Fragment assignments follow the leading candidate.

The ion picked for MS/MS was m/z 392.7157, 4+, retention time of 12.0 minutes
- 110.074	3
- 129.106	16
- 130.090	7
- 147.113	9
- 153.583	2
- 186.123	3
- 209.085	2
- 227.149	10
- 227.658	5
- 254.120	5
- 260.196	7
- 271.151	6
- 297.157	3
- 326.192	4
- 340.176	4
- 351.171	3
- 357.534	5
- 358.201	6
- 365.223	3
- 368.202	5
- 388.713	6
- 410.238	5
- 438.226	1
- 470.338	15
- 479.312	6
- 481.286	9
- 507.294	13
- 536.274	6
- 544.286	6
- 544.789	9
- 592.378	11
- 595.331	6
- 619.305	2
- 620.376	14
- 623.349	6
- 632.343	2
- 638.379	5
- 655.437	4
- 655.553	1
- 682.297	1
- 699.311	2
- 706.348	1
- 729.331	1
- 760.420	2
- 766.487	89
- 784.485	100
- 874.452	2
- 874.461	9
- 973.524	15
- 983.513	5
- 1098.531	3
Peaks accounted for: 973.524 = y8 | 147.113 = y1 | 481.286 = b4 | 623.349 = y5 | 595.331 = b5 | 271.151 = b2 | 544.286 = y9^2+ | 254.120 = b2-NH3 | 368.202 = b3 | 351.171 = b3-NH3 | 110.074 = H immonium | 760.420 = y6 | 874.452 = y7
Peptide: NRPINVNHYANKK
Probability correct: 99%
Next best: none found
Chemical formula: C68H110N24O19
Mass error: -2.7 ppm
Matched intensity: 17%

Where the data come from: Enzyme: trypsin.